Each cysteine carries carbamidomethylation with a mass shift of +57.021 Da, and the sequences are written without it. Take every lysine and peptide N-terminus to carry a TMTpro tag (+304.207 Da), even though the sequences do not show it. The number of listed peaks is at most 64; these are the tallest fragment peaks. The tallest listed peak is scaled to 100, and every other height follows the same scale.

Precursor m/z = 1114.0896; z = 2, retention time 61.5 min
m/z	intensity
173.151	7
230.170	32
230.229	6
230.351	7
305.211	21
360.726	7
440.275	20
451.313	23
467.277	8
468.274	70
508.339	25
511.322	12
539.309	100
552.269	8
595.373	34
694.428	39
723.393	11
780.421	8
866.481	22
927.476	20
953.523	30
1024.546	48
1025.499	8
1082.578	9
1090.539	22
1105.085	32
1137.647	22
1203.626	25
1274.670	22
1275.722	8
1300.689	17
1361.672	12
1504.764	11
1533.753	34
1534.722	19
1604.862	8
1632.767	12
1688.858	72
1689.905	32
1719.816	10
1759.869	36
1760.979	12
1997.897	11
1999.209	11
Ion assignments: y1 451.313, y2 508.339, y3 595.373, y4 694.428, y6 866.481, y7 953.523, y8 1024.546, y9 1137.647, y10 1300.689, y12 1504.764, y14 1688.858, y15 1759.869, b1 468.274, b2 539.309, b4 723.393, b5 780.421, b6 927.476, b7 1090.539, b8 1203.626, b9 1274.670, b10 1361.672, b12 1533.753, b14 1719.816, a1 440.275, a2 511.322, parent-H2O++ 1105.085, cleaved tag 305.211
Peptide: YAPSGFYIASGDVSGK
P(correct): 0.99
Modifications: only the fixed ones | Monoisotopic mass: 2226.1818 Da | Error: -7.7 ppm | Intensity explained: 80% | Cleavages seen: 13 of 15 | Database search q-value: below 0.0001 | Measured neutral mass: 2226.165 Da | Residues the ladder does not order: P3-S4, G11-D12

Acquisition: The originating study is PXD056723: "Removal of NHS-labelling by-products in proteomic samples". Species listed for the study: Homo sapiens and Bos taurus. Experimental condition: strain: Expi293; material: cell line tryptic peptides; treatment: Tris quench. The proteins underwent trypsin digestion. Note that the data were acquired on Orbitrap Ascend with HCD fragmentation.